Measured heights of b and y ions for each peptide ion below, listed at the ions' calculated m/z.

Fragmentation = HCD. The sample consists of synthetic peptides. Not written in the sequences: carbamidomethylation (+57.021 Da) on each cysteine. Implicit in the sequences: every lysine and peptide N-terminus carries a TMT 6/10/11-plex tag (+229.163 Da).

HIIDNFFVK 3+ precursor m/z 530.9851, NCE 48
(184.118, 400) <b1^2>
(240.660, 300) <b2^2>
(297.202, 200) <b3^2>
(354.716, 1300) <b4^2>
(367.229, 9999) <b1>
(376.276, 5200) <y1>
(411.737, 200) <b5^2>
(475.344, 3501) <y2>
(480.313, 4199) <b2>
(593.397, 500) <b3>
(622.413, 900) <y3>
(708.424, 1100) <b4>
(822.467, 700) <b5>

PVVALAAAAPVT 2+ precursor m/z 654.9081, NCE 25
(219.134, 200) <y2>
(316.187, 9999) <y3>
(387.224, 1100) <y4>
(525.360, 300) <b3>
(596.397, 300) <b4>
(709.481, 700) <b5>
(780.518, 1200) <b6>
(851.555, 1600) <b7>
(922.592, 3200) <b8>
(993.629, 8700) <b9>

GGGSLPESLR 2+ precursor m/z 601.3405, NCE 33
(175.119, 175) <y1>
(287.192, 30) <b1>
(288.203, 18) <y2>
(344.213, 12) <b2>
(375.235, 167) <y3>
(401.235, 11) <b3>
(458.248, 7) <y9^2>
(488.267, 65) <b4>
(601.330, 9999) <y5>
(714.414, 9) <y6>
(801.446, 7) <y7>
(827.446, 109) <b7>
(858.468, 11) <y8>
(914.478, 61) <b8>
(915.489, 32) <y9>
(1027.562, 39) <b9>